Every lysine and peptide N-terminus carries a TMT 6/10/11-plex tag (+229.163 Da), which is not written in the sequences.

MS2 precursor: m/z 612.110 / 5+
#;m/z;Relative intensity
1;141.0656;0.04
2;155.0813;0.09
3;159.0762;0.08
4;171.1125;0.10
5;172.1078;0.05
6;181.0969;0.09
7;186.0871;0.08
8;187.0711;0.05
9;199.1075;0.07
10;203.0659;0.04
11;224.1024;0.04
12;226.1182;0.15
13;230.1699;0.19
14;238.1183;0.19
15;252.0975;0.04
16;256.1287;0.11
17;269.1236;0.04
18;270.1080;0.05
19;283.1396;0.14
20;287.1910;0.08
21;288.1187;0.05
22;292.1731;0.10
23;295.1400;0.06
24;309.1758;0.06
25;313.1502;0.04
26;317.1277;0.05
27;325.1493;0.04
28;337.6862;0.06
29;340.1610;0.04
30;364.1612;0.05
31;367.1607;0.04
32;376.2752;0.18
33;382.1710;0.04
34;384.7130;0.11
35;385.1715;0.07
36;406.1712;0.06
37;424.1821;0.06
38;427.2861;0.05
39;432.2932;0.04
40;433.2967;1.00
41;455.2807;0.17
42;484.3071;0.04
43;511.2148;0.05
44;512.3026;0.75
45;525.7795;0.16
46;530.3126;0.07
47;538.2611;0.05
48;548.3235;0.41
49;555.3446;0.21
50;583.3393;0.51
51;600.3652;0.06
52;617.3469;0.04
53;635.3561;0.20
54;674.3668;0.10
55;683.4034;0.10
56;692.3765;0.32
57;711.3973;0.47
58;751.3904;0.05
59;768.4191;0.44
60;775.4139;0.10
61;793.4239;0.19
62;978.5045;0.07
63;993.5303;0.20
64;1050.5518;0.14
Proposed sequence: GPAGAQGPQGPTGLSGPTGEMGQTGSDGK via the M+1 peak (prob. 99%)
PTMs: only the fixed ones; Calculated monoisotopic mass: 3054.5082 Da; Share of listed intensity explained: 88%; Backbone bonds with an ion: 15 of 28; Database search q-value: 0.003; Protein match: Type I collagen (A0A3G1ZIU1); Measured neutral mass: 3055.514 Da (M+1 peak)
Peak annotations: 141.07 internal-TG-H2O, 155.08 internal-GP, 159.08 internal-TG, 171.11 internal-GL, 181.10 internal-PT-H2O, 186.09 internal-QG, 187.07 internal-GE, 199.11 internal-PT, 203.07 internal-SD, 226.12 internal-PQ, 230.17 intact tag, 238.12 internal-GPT-H2O, 256.13 internal-GPT, 270.11 internal-TGE-H2O, 283.14 internal-QGP, 287.19 b1, 288.12 internal-TGE, 309.18 y4-H2O 2+, 313.15 internal-GPTG, 317.13 internal-MGQ, 337.69 y5-H2O 2+, 340.16 internal-GPQG, 376.28 y1, 385.17 internal-PTGE, 427.29 a3, 433.30 y2, 455.28 b3, 484.31 a4, 512.30 b4, 530.31 y3-H2O, 538.26 internal-PQGPTG, 548.32 y3, 555.34 a5, 583.34 b5, 617.35 y4-H2O, 635.36 y4, 674.37 y5-H2O, 683.40 a6, 692.38 y5, 711.40 b6, 751.39 b7-NH3, 768.42 b7, 775.41 y6-H2O, 793.42 y6, 978.50 y8, 993.53 b9, 1050.55 b10

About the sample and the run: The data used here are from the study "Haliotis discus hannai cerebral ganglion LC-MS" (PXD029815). organism=Haliotis discus hannai. The study asks why abalone movement behaviour differs between day and night. Cerebral ganglia of Haliotis discus hannai were collected at midnight (group D) and noon (group L) and compared by TMT quantitative proteomics; the labelled peptide mix was fractionated into 10 fractions, each run once. Enzyme: trypsin. Acquired on LTQ FT with HCD.